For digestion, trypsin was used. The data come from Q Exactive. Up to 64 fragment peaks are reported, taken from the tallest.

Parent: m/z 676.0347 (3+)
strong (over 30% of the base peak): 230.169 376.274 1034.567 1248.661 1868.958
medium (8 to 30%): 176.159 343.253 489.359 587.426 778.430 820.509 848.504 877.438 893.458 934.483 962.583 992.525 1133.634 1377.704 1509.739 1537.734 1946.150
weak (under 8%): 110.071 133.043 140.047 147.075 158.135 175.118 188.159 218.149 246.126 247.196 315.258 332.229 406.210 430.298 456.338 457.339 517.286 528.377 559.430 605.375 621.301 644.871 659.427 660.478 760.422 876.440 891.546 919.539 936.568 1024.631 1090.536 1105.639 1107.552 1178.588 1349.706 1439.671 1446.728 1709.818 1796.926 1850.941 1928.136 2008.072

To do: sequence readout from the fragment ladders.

With a charge of 3+, the precursor at m/z 676.0347 amounts to 2025.082 Da as a neutral molecule.

For the y series, read from the C-terminus and start from water plus a proton (19.018):
y1 376.274: +357.256 = K(+229.16)
y2 489.359: +113.085 = L/I
y4 778.430: +289.071 = maybe C(+57.02) + E; order not shown
y5 893.458: +115.028 = D
y6 992.525: +99.067 = V
y7 1107.552: +115.027 = D
y8 1178.588: +71.036 = A
y10 1439.671: +261.083 = maybe C(+57.02) + T, or M(+15.99) + N; order not shown
Remaining mass between the last y ion and MH+: 586.42 = K(+229.16) with the terminal +229.16

b fragments, read from the N-terminus, starting with one proton (1.007):
b1 587.426: +586.419 = K(+229.16) with the terminal +229.16
b3 848.504: +261.078 = maybe C(+57.02) + T, or M(+15.99) + N; order not shown
b4 919.539: +71.035 = A
b5 1034.567: +115.028 = D
b6 1133.634: +99.067 = V
b7 1248.661: +115.027 = D
b8 1377.704: +129.043 = E
b9 1537.734: +160.030 = C(+57.02)
End of the b ladder to MH+ - H2O: 470.34 = maybe K(+229.16) + L/I; order not shown

What the steps support is [TMT6plex]-K[TMT6plex](261.078 Da)ADVDEC[Carbamidomethyl]LK[TMT6plex]; they leave the rest open. L stands for leucine or isoleucine, which have the same mass.

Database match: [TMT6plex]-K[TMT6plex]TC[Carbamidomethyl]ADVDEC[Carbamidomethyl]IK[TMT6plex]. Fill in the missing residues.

The gap of 261.078 is TC[Carbamidomethyl], calculated 261.078.
The peptide's calculated mass is 2025.084 Da.

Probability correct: 99%
Matched peaks: imm(C(cam)) = 133.043; cleaved tag = 230.169; y1 = 376.274; y2 = 489.359; a1 = 559.430; b1 = 587.426; a2 = 660.478; y4-H2O = 760.422; y4 = 778.430; a3 = 820.509; b3 = 848.504; a4 = 891.546; y5 = 893.458; b4 = 919.539; y6 = 992.525; b5 = 1034.567; a6 = 1105.639; y7 = 1107.552; b6 = 1133.634; y8 = 1178.588; b7 = 1248.661; a8 = 1349.706; b8 = 1377.704; y10 = 1439.671; a9 = 1509.739; b9 = 1537.734